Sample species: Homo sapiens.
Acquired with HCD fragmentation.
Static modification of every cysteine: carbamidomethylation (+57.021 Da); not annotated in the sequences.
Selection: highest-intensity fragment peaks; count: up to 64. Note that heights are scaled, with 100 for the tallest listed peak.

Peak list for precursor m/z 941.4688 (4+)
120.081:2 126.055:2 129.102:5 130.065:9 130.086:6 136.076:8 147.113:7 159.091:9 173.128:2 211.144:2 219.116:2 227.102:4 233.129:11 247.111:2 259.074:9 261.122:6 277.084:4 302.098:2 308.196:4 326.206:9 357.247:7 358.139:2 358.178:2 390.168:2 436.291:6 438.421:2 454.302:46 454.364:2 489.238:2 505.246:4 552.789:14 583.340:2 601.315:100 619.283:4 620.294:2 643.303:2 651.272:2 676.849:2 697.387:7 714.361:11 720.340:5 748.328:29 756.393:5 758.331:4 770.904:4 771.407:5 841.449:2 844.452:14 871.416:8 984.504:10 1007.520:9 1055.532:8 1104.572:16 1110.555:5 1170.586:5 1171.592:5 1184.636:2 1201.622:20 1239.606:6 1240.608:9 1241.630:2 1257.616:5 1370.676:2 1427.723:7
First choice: LPYGTEVDIWSLGIMVIEMIDGEPPYFNEPPLQ
Reliability: low
Alternative assignments: none close
Annotation: 211.144 b2, 643.303 b6-H2O, 120.081 Imm-F, 136.076 Imm-Y, 159.091 Imm-W